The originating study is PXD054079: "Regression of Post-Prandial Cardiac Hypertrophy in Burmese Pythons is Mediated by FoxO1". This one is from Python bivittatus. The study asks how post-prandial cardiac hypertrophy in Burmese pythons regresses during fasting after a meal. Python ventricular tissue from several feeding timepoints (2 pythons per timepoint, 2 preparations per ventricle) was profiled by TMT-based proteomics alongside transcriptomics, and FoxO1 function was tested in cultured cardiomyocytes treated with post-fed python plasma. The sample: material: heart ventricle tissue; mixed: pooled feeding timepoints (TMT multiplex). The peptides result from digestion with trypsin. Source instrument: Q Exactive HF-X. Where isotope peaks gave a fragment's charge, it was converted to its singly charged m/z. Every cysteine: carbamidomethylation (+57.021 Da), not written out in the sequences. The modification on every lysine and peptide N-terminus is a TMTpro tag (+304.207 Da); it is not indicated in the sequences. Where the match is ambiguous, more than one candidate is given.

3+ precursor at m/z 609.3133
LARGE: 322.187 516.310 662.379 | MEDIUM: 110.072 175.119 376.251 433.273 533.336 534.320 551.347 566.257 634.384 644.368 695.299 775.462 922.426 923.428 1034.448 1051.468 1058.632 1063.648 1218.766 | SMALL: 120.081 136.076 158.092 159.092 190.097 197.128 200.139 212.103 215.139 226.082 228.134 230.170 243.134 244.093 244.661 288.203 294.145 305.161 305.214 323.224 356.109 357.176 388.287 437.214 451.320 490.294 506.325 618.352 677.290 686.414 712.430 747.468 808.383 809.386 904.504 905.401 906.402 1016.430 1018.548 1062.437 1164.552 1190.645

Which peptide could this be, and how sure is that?
AGTQIENIEEDFR, 99%

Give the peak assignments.
175.119 → y1 +R
322.187 → y2 +F
437.214 → y3 +D
566.257 → y4 +E
695.299 → y5 +E
808.383 → y6 +I
922.426 → y7 +N
1051.468 → y8 +E
1164.552 → y9 +I
376.251 → b1 +A
433.273 → b2 +G
534.320 → b3 +T
662.379 → b4 +Q
775.462 → b5 +I
904.504 → b6 +E
1018.548 → b7 +N
158.092 → y1-17
305.161 → y2-17
677.290 → y5-18
905.401 → y7-17
1034.448 → y8-17
516.310 → b3-18
644.368 → b4-18
506.325 → a3
634.384 → a4
747.468 → a5
200.139 → internal-NI-28
215.139 → internal-IE-28
226.082 → internal-EN-18
228.134 → internal-NI
243.134 → internal-IE
244.093 → internal-EN
357.176 → internal-IEN
120.081 → immonium F
305.214 → tag ion

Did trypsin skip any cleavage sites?
There are none.

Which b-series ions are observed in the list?
b1, b2, b3, b4, b5, b6 and b7.